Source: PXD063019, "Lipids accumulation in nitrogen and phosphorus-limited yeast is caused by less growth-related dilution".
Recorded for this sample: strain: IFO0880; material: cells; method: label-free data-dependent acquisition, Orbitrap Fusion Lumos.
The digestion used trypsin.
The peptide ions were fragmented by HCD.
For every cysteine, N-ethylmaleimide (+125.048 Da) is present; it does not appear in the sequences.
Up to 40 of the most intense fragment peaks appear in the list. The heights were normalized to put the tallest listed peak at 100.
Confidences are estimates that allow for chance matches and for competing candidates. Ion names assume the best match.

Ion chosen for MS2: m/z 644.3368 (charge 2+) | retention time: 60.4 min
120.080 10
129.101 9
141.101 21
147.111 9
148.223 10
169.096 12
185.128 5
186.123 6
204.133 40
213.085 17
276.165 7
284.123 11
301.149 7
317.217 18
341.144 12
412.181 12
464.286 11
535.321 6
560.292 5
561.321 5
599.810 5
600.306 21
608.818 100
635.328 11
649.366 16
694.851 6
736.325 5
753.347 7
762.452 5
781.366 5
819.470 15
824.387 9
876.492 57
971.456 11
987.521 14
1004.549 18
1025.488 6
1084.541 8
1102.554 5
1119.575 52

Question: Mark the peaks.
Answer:
  120.08 imm(F)
  129.10 y1-18
  141.10 a2
  147.11 y1
  169.10 b2
  186.12 y2-18
  204.13 y2
  213.09 int. PD
  284.12 b3
  317.22 y3
  341.14 int. PDQ
  412.18 b4
  464.29 y4
  535.32 y5
  560.29 y11(2+)
  599.81 y12-18(2+)
  600.31 y12-17(2+)
  608.82 y12(2+)
  635.33 precursor-18(2+)
  649.37 y6
  736.33 b8-17
  753.35 b8
  762.45 y7
  819.47 y8
  824.39 b9
  876.49 y9
  971.46 b10
  987.52 y10-17
  1004.55 y10
  1084.54 b11
  1102.55 y11-17
  1119.58 y11

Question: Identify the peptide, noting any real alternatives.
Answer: APDQGGLNAFLGK (confidence 99%)

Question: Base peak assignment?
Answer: The peak at m/z 608.818 is assigned to y12(2+), which represents the last 12 residues (PDQGGLNAFLGK), charge 2+.

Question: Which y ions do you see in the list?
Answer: y1, y2, y3, y4, y5, y6, y7, y8, y9, y10, y11 and y12.

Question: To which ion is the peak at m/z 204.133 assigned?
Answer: The peak at m/z 204.133 is the ion y2, which here means the last 2 residues (GK), charge 1+.

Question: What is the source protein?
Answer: DNA ligase (RHTO0S_22e01618g, A0A061BGB5, Rhodotorula toruloides), residues 12 to 24 (shared; other genes: 1).